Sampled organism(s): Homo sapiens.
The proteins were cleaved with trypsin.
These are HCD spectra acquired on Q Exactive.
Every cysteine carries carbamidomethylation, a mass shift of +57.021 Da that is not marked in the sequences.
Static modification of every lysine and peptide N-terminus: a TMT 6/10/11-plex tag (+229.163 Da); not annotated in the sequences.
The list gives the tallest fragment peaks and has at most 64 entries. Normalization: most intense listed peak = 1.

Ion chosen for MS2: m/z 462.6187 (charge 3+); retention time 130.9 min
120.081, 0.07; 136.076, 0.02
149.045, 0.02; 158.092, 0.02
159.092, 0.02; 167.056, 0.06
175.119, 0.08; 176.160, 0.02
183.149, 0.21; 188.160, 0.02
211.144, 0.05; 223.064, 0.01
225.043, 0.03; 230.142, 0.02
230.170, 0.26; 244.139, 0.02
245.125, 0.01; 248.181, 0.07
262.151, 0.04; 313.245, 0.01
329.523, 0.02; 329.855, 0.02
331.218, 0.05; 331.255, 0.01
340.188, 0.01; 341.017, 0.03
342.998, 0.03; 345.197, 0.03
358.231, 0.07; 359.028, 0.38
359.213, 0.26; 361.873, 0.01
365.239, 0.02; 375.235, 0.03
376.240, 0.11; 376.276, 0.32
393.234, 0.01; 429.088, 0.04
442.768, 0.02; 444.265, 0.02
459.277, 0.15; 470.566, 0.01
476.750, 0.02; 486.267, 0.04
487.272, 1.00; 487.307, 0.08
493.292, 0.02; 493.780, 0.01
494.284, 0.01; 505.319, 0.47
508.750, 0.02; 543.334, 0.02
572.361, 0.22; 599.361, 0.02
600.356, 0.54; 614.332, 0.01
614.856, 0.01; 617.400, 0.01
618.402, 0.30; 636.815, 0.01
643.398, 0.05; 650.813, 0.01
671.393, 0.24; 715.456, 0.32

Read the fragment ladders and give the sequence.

The precursor at m/z 462.6187, charge 3+, has a neutral mass of 1384.834 Da.

y ions read from the C-terminal end; the starting point is water plus a proton (19.018):
y1 376.276: +357.258 = K(+229.16)
y2 505.319: +129.043 = E
y3 618.402: +113.083 = L/I
y4 715.456: +97.054 = P
From the final y ion to the full peptide (MH+): 670.39 = an unassigned stretch

Start at 1.007 (a proton) and follow the b series from the N-terminus:
b1 359.213: +358.206 = E with the terminal +229.16
b2 487.272: +128.059 = Q
b3 600.356: +113.084 = L/I
b4 671.393: +71.037 = A

The matching peptide is EQLAPLEK; 1384.833 Da is its calculated mass. The steps do not tell L from I, so the letters chosen there are not shown by the ladders.

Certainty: very high, 99%
Matched peaks: 183.149 -> PL-CO internal; 211.144 -> PL internal; 230.170 -> tag ion; 331.218 -> a1; 340.188 -> PLE internal; 358.231 -> y4^2+; 359.213 -> b1; 376.276 -> y1; 459.277 -> a2; 487.272 -> b2; 487.307 -> y2-H2O; 505.319 -> y2; 572.361 -> a3; 600.356 -> b3; 618.402 -> y3; 643.398 -> a4; 671.393 -> b4; 715.456 -> y4